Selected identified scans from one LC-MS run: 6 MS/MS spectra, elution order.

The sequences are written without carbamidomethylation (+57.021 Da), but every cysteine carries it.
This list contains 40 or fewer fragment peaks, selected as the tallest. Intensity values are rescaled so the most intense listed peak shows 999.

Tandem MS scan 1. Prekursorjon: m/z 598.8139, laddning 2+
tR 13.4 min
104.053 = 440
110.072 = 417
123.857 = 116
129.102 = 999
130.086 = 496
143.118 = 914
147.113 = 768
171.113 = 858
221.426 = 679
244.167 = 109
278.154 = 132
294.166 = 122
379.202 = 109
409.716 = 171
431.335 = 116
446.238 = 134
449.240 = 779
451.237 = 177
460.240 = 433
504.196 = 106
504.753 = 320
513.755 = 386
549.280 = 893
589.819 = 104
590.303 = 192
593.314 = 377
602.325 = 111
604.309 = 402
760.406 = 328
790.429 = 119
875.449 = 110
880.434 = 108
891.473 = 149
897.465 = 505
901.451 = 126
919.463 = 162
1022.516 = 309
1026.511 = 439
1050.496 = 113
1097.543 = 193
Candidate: VAEHRPQTMK 0.99
Protein match: Anoctamin-1 (ANO1, Q5XXA6); Organism: Homo sapiens
Fragment annotation:
147.113  y1+ +K
278.154  y2+ +M
379.202  y3+ +T
604.309  y5+ +PQ
760.406  y6+ +R
897.465  y7+ +H
449.240  y7++
1026.511  y8+ +E
513.755  y8++
1097.543  y9+ +A
549.280  y9++
171.113  b2+ +VA
593.314  b5+ +EHR
409.716  b7++ +PQ
919.463  b8+ +T
460.240  b8++
1050.496  b9+ +M
129.102  y1-H2O+
130.086  y1-NH3+
880.434  y7-NH3+
504.753  y8-H2O++
901.451  b8-H2O+
451.237  b8-H2O++
143.118  a2+
891.473  a8+
1022.516  a9+
589.819  prec-H2O++
590.303  prec-NH3++
294.166  internal HR
104.053  imm M
110.072  imm H

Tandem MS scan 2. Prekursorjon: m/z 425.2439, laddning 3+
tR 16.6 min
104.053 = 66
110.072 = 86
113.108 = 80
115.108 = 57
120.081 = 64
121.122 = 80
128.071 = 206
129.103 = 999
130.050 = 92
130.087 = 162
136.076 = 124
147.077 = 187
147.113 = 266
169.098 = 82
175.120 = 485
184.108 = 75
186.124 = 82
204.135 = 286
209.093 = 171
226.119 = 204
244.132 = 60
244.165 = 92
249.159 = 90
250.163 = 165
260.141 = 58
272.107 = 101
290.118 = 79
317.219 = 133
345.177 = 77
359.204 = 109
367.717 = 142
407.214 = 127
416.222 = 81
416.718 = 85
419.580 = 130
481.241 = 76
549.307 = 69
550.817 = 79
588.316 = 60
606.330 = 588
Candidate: (+42.01)-IIRDKGTMLGK 0.90
Protein match: Carbamoyl-phosphate synthase [ammonia], mitochondrial (CPS1, P31327); Organism: Homo sapiens
Fragment annotation:
147.113  y1+ +K
204.135  y2+ +G
317.219  y3+ +L
549.307  y5+ +TM
606.330  y6+ +G
367.717  y7++ +K
129.103  y1-H2O+
130.087  y1-NH3+
186.124  y2-H2O+
588.316  y6-H2O+
359.204  y7-NH3++
416.222  y8-H2O++
416.718  y8-NH3++
550.817  y10-H2O++
272.107  internal GTM-H2O
290.118  internal GTM
104.053  imm M

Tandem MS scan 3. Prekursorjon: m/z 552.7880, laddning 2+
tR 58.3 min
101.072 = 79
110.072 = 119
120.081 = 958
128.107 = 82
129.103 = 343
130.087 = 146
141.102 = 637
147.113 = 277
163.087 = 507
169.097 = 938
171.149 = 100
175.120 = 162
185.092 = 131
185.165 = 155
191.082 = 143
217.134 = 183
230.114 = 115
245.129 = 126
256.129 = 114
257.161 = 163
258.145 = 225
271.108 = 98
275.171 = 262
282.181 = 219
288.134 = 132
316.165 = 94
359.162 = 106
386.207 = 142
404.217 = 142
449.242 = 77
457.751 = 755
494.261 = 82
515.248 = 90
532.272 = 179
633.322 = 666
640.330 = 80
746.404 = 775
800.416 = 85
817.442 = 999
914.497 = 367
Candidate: (+43.01)-FPALTQEQK 0.99
Protein match: Fructose-bisphosphate aldolase B (ALDOB, P05062); Organism: Homo sapiens
Fragment annotation:
147.113  y1+ +K
275.171  y2+ +Q
404.217  y3+ +E
532.272  y4+ +Q
633.322  y5+ +T
746.404  y6+ +L
817.442  y7+ +A
914.497  y8+ +P
457.751  y8++
191.082  b1+ +(+43.01)-F
288.134  b2+ +P
129.103  y1-H2O+
130.087  y1-NH3+
257.161  y2-H2O+
258.145  y2-NH3+
386.207  y3-H2O+
515.248  y4-NH3+
800.416  y7-NH3+
449.242  y8-NH3++
163.087  a1+
141.102  internal PA-CO
169.097  internal PA
230.114  internal TQ
282.181  internal PAL
640.330  internal PALTQE
101.072  imm Q
120.081  imm F

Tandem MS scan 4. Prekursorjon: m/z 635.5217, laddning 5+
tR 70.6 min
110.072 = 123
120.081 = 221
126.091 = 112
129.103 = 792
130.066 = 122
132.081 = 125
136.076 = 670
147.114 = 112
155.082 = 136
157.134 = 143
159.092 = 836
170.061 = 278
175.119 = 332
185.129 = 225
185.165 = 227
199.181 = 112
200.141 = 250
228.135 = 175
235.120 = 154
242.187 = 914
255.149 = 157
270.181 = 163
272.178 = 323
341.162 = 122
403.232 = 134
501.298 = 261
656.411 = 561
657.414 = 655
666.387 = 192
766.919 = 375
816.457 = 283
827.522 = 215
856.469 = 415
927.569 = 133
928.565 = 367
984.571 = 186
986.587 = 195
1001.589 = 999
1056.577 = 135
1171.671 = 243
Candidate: WIQEHPECAYNLVNSPHLKPAWVLDR selected as M+1 0.90
Protein match: Glycogen debranching enzyme (AGL, P35573); Organism: Homo sapiens
Fragment annotation:
175.119  y1+ +R
403.232  y3+ +LD
856.469  y7+
984.571  y8+ +K
666.387  y11++ +PHL
766.919  y13++ +NS
816.457  y14++ +V
272.178  a2+
110.072  imm H
136.076  imm Y
159.092  imm W

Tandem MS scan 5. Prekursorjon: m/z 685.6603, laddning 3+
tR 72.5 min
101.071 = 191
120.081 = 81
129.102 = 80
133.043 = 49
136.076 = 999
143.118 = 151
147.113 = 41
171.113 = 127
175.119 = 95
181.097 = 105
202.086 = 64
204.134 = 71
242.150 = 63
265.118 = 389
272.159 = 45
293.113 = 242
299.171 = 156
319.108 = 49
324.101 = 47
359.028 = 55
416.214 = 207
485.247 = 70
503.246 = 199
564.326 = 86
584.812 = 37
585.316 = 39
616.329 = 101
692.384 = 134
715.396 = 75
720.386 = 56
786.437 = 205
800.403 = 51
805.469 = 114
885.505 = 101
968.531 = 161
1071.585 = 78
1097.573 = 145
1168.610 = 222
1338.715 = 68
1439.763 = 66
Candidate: YEYCTGLAEYLQFNKR 0.99
Protein match: Platelet-activating factor acetylhydrolase 2, cytoplasmic (PAFAH2, Q99487); Organism: Homo sapiens
Fragment annotation:
175.119  y1+ +R
564.326  y4+ +FNK
692.384  y5+ +Q
805.469  y6+ +L
968.531  y7+ +Y
1097.573  y8+ +E
1168.610  y9+ +A
584.812  y9++
1338.715  y11+ +GL
1439.763  y12+ +T
720.386  y12++
800.403  y13++ +C
293.113  b2+ +YE
265.118  a2+
143.118  internal GL-CO
171.113  internal GL
242.150  internal LQ
272.159  internal TGL
319.108  internal CTG
324.101  internal YC
101.071  imm Q
120.081  imm F
133.043  imm C(cam)
136.076  imm Y
585.316  y9++ M+1

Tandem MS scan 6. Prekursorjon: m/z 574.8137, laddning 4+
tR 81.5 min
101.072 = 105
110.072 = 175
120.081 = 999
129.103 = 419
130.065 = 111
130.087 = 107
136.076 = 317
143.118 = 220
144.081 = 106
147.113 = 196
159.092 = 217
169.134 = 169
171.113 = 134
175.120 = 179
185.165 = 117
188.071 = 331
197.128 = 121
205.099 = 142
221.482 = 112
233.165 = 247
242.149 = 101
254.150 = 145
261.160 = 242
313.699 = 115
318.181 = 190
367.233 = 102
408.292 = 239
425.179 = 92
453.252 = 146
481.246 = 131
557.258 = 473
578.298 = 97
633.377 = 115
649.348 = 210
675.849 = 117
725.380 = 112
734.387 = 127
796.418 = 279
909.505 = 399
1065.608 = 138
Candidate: IFGYPVGIVGNNGVLFSESAKK 0.99
Protein match: Methylcrotonoyl-CoA carboxylase beta chain, mitochondrial (MCCC2, Q9HCC0); Organism: Homo sapiens
Fragment annotation:
147.113  y1+ +K
649.348  y6+
796.418  y7+ +F
909.505  y8+ +L
1065.608  y10+ +GV
675.849  y13++ +GNN
725.380  y14++ +V
261.160  b2+ +IF
318.181  b3+ +G
481.246  b4+ +Y
578.298  b5+ +P
734.387  b7+ +VG
129.103  y1-H2O+
130.087  y1-NH3+
233.165  a2+
453.252  a4+
143.118  internal GI-CO
169.134  internal PV-CO
171.113  internal GI
197.128  internal PV
205.099  internal FG
254.150  internal PVG
367.233  internal PVGI
120.081  imm F
136.076  imm Y

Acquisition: The biological source of the sample is Homo sapiens. The sample: material: liver tissue; method: LC-MS/MS, Q Exactive HF. Digestion was done with trypsin. The fragments were produced by HCD.